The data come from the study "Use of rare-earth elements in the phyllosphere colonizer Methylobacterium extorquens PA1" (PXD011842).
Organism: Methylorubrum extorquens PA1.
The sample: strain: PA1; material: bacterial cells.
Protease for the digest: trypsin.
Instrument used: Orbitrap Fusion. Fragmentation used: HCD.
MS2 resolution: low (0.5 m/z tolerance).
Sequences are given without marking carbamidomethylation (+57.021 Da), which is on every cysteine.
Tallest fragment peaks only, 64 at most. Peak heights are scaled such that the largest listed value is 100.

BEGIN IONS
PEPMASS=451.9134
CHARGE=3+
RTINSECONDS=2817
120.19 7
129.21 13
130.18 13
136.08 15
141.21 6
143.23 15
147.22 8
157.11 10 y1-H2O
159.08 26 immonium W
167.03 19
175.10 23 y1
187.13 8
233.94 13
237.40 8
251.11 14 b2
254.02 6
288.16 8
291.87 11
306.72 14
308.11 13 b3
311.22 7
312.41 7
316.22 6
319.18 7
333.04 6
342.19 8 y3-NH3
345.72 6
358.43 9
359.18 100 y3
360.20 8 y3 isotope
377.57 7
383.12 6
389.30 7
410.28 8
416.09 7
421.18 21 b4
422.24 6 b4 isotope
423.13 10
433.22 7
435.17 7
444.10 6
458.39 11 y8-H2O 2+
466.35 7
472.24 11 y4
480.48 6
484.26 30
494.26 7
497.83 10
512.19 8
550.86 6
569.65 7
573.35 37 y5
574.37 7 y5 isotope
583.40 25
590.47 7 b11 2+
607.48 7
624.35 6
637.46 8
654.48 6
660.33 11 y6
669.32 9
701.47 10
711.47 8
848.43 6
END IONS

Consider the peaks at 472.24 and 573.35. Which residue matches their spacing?
The distance between the peaks is 101.11, which fits the residue mass of threonine (T), 101.05.

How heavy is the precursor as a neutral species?
Mass (neutral) 1352.718 Da, computed as (m/z − 1.00728) × 3.

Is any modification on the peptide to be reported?
No, nothing to report.

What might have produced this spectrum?
  IHGLWSSTIPSR | high, 99%

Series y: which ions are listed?
y1, y3, y4, y5 and y6.